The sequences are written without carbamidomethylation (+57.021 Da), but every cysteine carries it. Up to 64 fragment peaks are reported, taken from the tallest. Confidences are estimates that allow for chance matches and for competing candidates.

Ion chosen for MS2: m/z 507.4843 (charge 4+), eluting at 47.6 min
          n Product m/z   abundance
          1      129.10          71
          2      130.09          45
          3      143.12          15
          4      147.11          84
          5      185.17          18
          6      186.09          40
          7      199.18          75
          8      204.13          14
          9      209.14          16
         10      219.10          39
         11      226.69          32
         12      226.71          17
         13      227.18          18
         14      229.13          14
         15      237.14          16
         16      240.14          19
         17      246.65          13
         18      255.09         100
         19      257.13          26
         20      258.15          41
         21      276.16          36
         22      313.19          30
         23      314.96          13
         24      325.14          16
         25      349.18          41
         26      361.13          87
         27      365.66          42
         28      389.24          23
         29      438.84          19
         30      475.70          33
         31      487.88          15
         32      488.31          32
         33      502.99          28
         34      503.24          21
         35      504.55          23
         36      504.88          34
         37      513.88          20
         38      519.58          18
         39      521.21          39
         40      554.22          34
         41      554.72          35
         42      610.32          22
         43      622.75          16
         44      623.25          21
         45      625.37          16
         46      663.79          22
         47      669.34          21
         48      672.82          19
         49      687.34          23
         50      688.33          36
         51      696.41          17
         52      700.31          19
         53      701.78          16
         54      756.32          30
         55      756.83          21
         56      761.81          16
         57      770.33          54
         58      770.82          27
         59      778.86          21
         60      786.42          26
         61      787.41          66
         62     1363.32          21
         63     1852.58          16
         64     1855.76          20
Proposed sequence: unknown

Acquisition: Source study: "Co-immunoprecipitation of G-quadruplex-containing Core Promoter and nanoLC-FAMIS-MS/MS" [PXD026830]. The specimen is from Homo sapiens. Recorded for this sample: strain: HEK293T; material: nuclear extract; extract: pull-down with biotinylated G4-containing core promoter DNA; treatment: vehicle (DMSO). Proteins were digested with trypsin. Measured on Orbitrap Exploris 480 (HCD).